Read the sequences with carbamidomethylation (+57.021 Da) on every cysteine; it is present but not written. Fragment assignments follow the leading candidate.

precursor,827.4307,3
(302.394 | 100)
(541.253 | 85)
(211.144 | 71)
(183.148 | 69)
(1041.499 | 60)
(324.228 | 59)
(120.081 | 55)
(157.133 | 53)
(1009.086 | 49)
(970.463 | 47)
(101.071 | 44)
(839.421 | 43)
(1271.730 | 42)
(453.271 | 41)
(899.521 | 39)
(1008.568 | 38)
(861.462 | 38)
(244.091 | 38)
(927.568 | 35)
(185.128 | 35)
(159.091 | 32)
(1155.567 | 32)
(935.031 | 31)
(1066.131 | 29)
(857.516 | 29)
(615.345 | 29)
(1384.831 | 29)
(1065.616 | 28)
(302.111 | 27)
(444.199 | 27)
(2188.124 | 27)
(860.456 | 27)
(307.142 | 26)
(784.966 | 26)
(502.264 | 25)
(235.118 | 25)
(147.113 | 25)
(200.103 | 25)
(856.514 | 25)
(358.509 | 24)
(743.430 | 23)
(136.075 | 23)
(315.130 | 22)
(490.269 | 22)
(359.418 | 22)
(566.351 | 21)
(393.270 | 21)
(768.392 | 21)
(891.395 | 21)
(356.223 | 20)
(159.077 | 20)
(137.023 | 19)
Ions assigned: {"147.113": "y1+ +K", "307.142": "y2+ +C", "444.199": "y3+ +H", "541.253": "y4+ +P", "768.392": "y6+ +LN", "839.421": "y7+ +A", "970.463": "y8+ +M", "1041.499": "y9+ +A", "860.456": "y15++", "185.128": "b2+ +LA", "157.133": "a2+", "315.130": "int AQD", "324.228": "int PLL", "356.223": "int LLE", "453.271": "int PLLE", "566.351": "int PLLEL", "101.071": "Q immonium", "120.081": "F immonium", "159.091": "W immonium"}
Shortlist: {"LAQDWFPLLELLAMALNPHCK": 0.99}
PTMs: only the fixed ones; Molecular formula: C115H178N28O29S2; Intensity explained: 40%; Bonds covered: 10 of 20; Measured neutral mass: 2479.270 Da; Order not fixed by the main ion series: L1-A2, Q3-F6, P7-L12, L16-N17

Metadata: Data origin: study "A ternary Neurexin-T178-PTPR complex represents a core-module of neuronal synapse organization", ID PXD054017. Species in the dataset: Mus musculus and Rattus norvegicus. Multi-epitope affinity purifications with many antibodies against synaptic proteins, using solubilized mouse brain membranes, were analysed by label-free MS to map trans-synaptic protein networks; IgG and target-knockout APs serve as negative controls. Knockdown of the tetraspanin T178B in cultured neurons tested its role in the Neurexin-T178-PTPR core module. Sample conditions: material: brain membrane fraction; treatment: none (input membranes); method: Q Exactive HF-X, HCD top25. The peptides come from proteins digested with trypsin. Frag. method: HCD.